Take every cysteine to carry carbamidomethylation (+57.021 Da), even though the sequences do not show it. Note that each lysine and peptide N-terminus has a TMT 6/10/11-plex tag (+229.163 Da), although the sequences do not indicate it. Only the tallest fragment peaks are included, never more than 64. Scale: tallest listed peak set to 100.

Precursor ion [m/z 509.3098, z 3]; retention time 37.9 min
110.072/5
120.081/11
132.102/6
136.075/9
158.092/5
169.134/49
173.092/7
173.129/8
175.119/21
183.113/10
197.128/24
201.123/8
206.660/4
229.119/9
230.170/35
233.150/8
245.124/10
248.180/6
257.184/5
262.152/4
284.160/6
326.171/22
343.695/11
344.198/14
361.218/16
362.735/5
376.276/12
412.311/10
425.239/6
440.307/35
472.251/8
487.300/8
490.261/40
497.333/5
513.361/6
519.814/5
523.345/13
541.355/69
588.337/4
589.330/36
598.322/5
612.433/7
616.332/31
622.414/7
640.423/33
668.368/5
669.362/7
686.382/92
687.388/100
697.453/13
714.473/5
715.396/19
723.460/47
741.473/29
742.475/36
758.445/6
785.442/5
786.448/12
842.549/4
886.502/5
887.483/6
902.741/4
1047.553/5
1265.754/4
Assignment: PITVTVPVEVSR
Chance of being right: 99%
Other possibilities: none in contention
PTMs: only the fixed ones
Error: -0.2 ppm
Intensity explained: 64%
Cleavages seen: 10 of 11
Protein's organism: Homo sapiens
Measured neutral mass: 1524.908 Da
Termini: one end was not made by the enzyme
Residues the ladder does not order: P1-I2
Interpreted peaks:
mz,ion
175.119,y1
262.152,y2
361.218,y3
490.261,y4
589.330,y5
686.382,y6
343.695,y6^2+
886.502,y8
440.307,b2
541.355,b3
640.423,b4
741.473,b5
158.092,y1-17
245.124,y2-17
472.251,y4-18
668.368,y6-18
669.362,y6-17
523.345,b3-18
622.414,b4-18
723.460,b5-18
412.311,a2
513.361,a3
169.134,internal VP-28
173.129,internal TV-28
183.113,internal TV-18
197.128,internal VP
201.123,internal TV
229.119,internal VE
326.171,internal PVE
425.239,internal VPVE
230.170,cleaved tag

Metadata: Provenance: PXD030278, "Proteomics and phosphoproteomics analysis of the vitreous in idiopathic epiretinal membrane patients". Material from Homo sapiens was analysed. Sample conditions: material: vitreous humor. Digestion was done with trypsin. Setup: Orbitrap Exploris 480, HCD.